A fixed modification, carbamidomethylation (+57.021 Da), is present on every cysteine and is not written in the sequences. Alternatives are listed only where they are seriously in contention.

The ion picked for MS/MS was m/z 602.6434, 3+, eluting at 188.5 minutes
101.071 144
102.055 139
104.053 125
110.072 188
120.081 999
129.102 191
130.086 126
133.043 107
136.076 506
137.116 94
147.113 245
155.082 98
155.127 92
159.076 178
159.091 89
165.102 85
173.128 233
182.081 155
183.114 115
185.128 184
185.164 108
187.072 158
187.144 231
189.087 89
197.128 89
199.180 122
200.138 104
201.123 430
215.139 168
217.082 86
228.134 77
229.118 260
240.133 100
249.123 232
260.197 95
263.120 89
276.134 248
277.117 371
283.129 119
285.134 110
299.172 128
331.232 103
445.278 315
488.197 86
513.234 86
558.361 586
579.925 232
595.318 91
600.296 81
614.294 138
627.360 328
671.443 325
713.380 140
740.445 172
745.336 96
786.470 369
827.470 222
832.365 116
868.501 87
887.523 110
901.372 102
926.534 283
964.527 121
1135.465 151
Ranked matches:
1) LDFHTMSSTDLLNALK | 0.99
Molecular formula: C79H128N20O26S | Calculated monoisotopic mass: 1804.9029 Da | Error: +3.0 ppm | Matched intensity: 48% | Cleavages seen: 12 of 15 | Stretches of unproven order: L1-D2, F3-T5
Fragment ions: 104.053 [Imm-M]; 110.072 [Imm-H]; 120.081 [Imm-F]; 129.102 [y1-H2O]; 130.086 [y1-NH3]; 147.113 [y1]; 185.128 [internal AL]; 189.087 [internal ST]; 200.138 [internal LN-CO]; 201.123 [a2]; 217.082 [internal TD]; 228.134 [internal LN]; 229.118 [b2]; 260.197 [y2]; 285.134 [internal FH]; 299.172 [internal LNA]; 331.232 [y3]; 445.278 [y4]; 558.361 [y5]; 614.294 [b5]; 671.443 [y6]; 745.336 [b6]; 786.470 [y7]; 832.365 [b7]; 887.523 [y8]; 1135.465 [b10]

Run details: Taxon: Homo sapiens. Recorded for this sample: material: breast tumour tissue (FFPE) spiked with super-SILAC mix. For digestion, trypsin was used. Fragmentation used: HCD.